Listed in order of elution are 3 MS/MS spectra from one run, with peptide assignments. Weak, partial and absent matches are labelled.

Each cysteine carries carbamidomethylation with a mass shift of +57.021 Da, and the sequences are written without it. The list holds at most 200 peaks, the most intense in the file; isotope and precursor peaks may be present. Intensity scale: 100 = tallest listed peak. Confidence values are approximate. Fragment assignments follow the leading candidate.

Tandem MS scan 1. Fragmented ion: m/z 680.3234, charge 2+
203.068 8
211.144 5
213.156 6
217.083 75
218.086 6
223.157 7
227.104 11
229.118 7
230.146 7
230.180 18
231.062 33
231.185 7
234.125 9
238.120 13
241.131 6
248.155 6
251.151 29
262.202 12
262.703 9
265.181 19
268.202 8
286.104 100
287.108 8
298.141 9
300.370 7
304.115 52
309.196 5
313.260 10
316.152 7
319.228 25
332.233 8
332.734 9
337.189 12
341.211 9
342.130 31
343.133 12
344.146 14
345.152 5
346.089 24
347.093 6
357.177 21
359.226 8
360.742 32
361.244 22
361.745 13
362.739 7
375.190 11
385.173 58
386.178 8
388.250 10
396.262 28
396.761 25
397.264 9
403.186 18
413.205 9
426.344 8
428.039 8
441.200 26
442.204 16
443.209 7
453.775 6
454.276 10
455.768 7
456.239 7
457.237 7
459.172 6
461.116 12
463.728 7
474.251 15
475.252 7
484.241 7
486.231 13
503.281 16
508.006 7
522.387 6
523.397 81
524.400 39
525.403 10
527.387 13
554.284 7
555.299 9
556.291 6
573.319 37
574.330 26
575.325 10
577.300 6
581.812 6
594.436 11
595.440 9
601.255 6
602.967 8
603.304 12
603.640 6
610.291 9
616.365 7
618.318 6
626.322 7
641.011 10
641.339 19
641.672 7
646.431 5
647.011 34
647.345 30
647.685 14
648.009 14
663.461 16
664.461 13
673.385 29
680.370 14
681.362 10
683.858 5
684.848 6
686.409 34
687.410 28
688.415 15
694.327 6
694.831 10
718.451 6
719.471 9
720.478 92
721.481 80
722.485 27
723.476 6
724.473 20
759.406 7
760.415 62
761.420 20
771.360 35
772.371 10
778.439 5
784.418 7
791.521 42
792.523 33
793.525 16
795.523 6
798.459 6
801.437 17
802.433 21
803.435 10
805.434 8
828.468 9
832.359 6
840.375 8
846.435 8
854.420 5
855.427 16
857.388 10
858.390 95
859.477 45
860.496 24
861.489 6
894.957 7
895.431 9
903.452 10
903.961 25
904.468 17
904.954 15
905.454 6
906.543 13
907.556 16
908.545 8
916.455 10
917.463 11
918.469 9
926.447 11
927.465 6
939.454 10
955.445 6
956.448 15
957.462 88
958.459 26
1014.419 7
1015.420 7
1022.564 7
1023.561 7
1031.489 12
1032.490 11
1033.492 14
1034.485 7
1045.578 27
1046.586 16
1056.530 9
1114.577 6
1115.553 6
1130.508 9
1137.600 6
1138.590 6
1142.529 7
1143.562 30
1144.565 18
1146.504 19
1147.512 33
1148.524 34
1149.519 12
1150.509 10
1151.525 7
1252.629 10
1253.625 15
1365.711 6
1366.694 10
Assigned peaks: 286.104 [b(3)-H2O]; 858.390 [y(8)]; 957.462 [y(9)]; 217.083 [b(2)]; 760.415 [y(8)-H3PO4]; 385.173 [b(4)-H2O]; 304.115 [b(3)]; 859.477 [y(9)-H3PO4]; 771.360 [y(7)]; 1143.562 [y(11)]; 673.385 [y(7)-H3PO4]; 1045.578 [y(11)-H3PO4]; 958.459 [y(9) M+1]; 319.228 [y(3)]; 761.420 [y(8)-H3PO4 M+1]; 403.186 [b(4)]; 1144.565 [y(11) M+1]; 503.281 [y(5)-H3PO4]; 1046.586 [y(11)-H3PO4 M+1]; 486.231 [y(4)]; 375.190 [a(4)]; 388.250 [y(4)-H3PO4]; 939.454 [y(9)-H2O]; 1056.530 [y(10)]; 298.141 [int ESV-H2O]; 840.375 [y(8)-H2O]; 386.178 [b(4)-H2O M+1]; 287.108 [b(3)-H2O M+1]; 484.241 [b(5)-H2O]; 316.152 [int ESV]; 616.365 [y(6)-H3PO4]; 218.086 [b(2) M+1]; 601.255 [y(5)]
Possible sequences:
  SESVVSGLDS[Phospho]PAK[Label:2H(4)] (0.99)
Molecular formula: C53H87[2H]4N14O25P; Intensity explained: 29%; Order taken from the database: S1-E2, G7-L8, P11-K13

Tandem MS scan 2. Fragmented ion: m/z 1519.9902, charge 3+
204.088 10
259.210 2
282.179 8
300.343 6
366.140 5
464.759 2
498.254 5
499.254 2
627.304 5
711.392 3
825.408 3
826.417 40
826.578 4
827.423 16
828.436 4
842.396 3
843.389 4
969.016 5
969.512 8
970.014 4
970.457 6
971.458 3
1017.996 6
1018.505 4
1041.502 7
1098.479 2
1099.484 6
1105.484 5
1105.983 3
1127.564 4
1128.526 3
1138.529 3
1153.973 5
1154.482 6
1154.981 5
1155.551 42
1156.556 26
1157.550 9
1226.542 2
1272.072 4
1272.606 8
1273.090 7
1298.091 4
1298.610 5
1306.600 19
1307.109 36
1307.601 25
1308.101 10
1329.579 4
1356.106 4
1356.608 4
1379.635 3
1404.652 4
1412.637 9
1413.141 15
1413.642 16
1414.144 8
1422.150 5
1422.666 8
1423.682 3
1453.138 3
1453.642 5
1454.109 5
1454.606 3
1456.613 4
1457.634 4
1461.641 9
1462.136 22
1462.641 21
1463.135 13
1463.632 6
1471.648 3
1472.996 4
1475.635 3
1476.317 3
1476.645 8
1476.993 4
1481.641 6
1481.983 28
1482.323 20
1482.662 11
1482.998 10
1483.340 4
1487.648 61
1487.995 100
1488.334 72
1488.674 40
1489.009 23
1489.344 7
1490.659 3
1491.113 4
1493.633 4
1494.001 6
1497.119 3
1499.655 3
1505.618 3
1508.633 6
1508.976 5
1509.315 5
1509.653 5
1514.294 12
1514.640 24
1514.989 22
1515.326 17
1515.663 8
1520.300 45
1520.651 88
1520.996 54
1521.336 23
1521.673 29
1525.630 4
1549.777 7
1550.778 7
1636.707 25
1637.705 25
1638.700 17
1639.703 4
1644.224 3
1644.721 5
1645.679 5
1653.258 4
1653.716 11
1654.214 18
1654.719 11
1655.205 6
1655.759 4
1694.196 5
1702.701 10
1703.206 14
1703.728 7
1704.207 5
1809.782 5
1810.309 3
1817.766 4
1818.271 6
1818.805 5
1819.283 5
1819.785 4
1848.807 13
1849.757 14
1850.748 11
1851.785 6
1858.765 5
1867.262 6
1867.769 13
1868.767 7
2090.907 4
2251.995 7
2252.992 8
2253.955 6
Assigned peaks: 1155.551 [b(10)]; 826.417 [b(7)]; 1307.109 [b(23)-H3PO4(2+) M+1]; 1156.556 [b(10) M+1]; 1636.707 [y(14)]; 1637.705 [y(14) M+1]; 1307.601 [b(23)-H3PO4(2+) M+2]; 1514.640 [p-NH3(3+) M+1]; 1462.136 [b(25)(2+) M+1]; 1462.641 [b(25)(2+) M+2]; 1306.600 [b(23)-H3PO4(2+)]; 1638.700 [y(14) M+2]; 827.423 [b(7) M+1]; 1413.642 [b(25)-H3PO4(2+) M+2]; 1413.141 [b(25)-H3PO4(2+) M+1]; 1849.757 [b(32)-H2O(2+)]; 1848.807 [y(16)]; 1463.135 [b(25)(2+) M+3]; 1514.294 [p-NH3(3+)]; 1308.101 [b(23)-H3PO4(2+) M+3]; 1412.637 [b(25)-H3PO4(2+)]; 1461.641 [b(25)(2+)]; 1157.550 [b(10) M+2]; 1414.144 [b(25)-H3PO4(2+) M+3]; 2252.992 [b(20) M+1]; 282.179 [y(2)]; 2251.995 [b(20)]; 1549.777 [b(14)]; 1041.502 [b(9)]; 1550.778 [b(14) M+1]; 1481.641 [b(26)-NH3(2+)]; 1154.482 [y(19)(2+) M+1]; 1099.484 [y(9)]; 970.457 [y(8)]; 1818.271 [y(32)-H3PO4(2+) M+1]; 1153.973 [y(19)(2+)]; 1453.642 [b(25)-NH3(2+) M+1]; 498.254 [y(4)]; 1809.782 [b(32)-H3PO4(2+)]; 627.304 [y(5)]; 1858.765 [b(32)(2+)]; 1154.981 [y(19)(2+) M+2]; 1272.072 [b(22)(2+)]; 2090.907 [y(36)(2+)]; 1127.564 [a(10)]; 1639.703 [y(14) M+3]; 1817.766 [y(32)-H3PO4(2+)]; 1329.579 [y(11)]; 842.396 [y(7)]; 1138.529 [b(10)-NH3]; 1475.635 [y(12)-NH3]; 711.392 [b(6)]; 971.458 [y(8) M+1]; 1505.618 [y(26)-H3PO4(2+)]; 1453.138 [b(25)-NH3(2+)]; 1226.542 [y(21)-H3PO4(2+)]; 499.254 [y(4) M+1]
Possible sequences:
  R[Label:13C(6)]QSGLYDSQNPPTVNNCAQDR[Label:13C(6)]ES[Phospho]PDGSYTEEQSQESEMK[Label:2H(4)] (0.98)
Molecular formula: C167[13C]12H274[2H]4N55O78PS2; Intensity explained: 37%; Order taken from the database: R1-S3, G4-Y6, S8-Q9, P11-V14, N15-D20, R21-E22, P24-D25, G26-Y28, T29-E30, S33-Q34, S36-E37, M38-K39

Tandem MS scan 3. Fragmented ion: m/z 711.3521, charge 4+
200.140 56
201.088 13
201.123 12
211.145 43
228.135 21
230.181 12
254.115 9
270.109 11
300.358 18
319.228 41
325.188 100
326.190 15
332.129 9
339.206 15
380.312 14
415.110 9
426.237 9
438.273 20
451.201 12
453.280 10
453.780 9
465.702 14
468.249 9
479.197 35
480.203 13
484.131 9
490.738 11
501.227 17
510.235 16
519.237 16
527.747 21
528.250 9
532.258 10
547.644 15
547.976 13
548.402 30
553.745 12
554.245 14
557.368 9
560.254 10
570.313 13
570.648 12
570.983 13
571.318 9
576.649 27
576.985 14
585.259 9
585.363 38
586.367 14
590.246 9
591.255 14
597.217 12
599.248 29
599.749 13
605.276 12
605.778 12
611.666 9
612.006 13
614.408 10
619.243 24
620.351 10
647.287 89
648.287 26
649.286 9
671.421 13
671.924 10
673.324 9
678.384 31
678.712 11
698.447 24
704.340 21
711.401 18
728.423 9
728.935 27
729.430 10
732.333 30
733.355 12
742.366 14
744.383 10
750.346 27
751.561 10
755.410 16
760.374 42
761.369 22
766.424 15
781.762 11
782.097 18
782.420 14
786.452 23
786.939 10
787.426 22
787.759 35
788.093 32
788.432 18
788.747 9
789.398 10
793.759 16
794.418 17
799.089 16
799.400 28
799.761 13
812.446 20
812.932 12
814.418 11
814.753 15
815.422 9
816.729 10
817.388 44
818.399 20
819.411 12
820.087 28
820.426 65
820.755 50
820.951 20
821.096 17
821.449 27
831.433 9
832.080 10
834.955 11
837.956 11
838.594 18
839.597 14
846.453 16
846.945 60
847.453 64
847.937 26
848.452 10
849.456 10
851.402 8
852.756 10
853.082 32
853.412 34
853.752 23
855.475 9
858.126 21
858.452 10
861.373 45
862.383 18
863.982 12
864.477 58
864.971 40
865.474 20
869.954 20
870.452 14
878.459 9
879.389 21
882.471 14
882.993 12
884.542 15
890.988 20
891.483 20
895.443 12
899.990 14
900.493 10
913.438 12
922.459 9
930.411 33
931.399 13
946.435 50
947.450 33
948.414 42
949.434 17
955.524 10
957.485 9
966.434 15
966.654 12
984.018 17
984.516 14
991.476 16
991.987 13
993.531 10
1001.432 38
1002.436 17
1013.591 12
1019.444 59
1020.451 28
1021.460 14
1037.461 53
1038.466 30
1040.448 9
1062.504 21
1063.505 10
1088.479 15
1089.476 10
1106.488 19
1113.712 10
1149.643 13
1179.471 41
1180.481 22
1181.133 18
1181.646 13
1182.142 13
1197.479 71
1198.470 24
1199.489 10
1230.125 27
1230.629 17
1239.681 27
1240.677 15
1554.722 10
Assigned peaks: 647.287 [b(6)]; 864.477 [y(16)-H3PO4(2+)]; 946.435 [b(9)]; 817.388 [b(8)]; 760.374 [b(7)]; 319.228 [y(3)]; 864.971 [y(16)-H3PO4(2+) M+1]; 479.197 [b(4)]; 548.402 [y(5)]; 728.935 [y(13)(2+)]; 821.449 [y(15)-H3PO4(2+) M+1]; 648.287 [b(6) M+1]; 786.452 [y(14)(2+)]; 865.474 [y(16)-H3PO4(2+) M+2]; 869.954 [y(15)(2+)]; 820.951 [y(15)-H3PO4(2+)]; 838.594 [y(8)]; 339.206 [int PALG]; 899.990 [y(17)-H3PO4(2+)]; 742.366 [b(7)-H2O]; 839.597 [y(8) M+1]; 870.452 [y(15)(2+) M+1]; 671.421 [y(12)(2+)]; 480.203 [b(4) M+1]; 966.654 [y(9)]; 451.201 [a(4)]; 671.924 [y(12)(2+) M+1]; 1113.712 [y(10)]; 900.493 [y(17)-H3PO4(2+) M+1]; 789.398 [a(8)]; 751.561 [y(7)]; 560.254 [int PM[Oxidation]FPA]; 332.129 [b(3)]; 788.747 [y(22)(3+)]; 649.286 [b(6) M+2]; 468.249 [int PALGE]; 557.368 [y(10)(2+)]
Possible sequences:
  SPM[Oxidation]FPALGEASS[Phospho]DDDLFQSAK[Label:2H(4)]PK[Label:2H(4)]PAK[Label:2H(4)] (0.80)
  SPM[Oxidation]FPALGEAS[Phospho]SDDDLFQSAK[Label:2H(4)]PK[Label:2H(4)]PAK[Label:2H(4)] (0.20)

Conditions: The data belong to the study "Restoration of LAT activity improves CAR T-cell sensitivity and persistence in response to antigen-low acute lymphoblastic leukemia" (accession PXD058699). The sample was obtained from Homo sapiens. The sample: strain: Jurkat (CD22BBz CAR clone) co-incubated with NALM6; material: cells; time: 15 min co-incubation; extract: phosphopeptides (TiO2 and Fe-NTA enrichment); fraction: high pH fraction 11. Protein cleavage by trypsin. These are HCD spectra acquired on Q Exactive HF-X.